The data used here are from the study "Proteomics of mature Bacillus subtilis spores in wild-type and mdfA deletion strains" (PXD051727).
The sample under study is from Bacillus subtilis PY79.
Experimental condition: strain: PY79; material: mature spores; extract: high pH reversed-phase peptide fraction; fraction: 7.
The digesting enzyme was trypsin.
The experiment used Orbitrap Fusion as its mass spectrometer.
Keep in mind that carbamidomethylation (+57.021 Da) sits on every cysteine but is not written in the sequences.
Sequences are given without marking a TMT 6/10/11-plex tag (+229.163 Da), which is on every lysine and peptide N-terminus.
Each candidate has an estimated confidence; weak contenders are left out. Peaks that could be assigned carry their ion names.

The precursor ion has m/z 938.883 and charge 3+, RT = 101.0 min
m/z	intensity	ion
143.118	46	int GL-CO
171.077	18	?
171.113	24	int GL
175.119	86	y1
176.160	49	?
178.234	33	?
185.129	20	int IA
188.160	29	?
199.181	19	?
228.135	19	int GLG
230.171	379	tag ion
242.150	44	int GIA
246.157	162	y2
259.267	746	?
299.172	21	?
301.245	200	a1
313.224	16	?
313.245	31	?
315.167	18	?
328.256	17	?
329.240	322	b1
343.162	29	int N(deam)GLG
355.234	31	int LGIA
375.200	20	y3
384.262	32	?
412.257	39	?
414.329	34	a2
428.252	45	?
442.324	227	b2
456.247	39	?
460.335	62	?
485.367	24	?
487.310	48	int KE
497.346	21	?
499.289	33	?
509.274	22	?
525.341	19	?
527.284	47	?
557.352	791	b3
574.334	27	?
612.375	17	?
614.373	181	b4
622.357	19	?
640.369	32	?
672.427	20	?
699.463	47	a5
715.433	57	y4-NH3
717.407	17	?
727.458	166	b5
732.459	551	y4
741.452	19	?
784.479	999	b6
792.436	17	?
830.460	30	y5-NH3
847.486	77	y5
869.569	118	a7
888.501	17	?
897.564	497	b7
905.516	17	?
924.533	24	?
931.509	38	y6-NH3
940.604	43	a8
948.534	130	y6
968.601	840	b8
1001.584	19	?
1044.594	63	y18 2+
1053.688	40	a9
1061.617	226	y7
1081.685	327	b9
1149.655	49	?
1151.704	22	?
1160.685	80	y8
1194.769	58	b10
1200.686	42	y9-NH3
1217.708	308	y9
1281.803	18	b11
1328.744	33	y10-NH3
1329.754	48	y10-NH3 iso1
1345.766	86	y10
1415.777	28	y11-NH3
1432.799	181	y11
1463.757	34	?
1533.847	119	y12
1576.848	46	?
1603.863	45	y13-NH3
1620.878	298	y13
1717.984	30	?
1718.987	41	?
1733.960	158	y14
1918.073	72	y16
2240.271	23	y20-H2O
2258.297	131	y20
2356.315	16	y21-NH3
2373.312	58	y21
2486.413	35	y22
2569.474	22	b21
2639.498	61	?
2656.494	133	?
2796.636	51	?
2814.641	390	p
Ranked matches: {"VLN(deam)GLGIAIISTSQGVLTDKEAR": 0.99}
Monoisotopic mass: 2813.6268 Da
Share of listed intensity explained: 81%
Protein: Small ribosomal subunit protein uS8 (rpsH, P12879)
Organism: Bacillus subtilis
Order taken from the database: none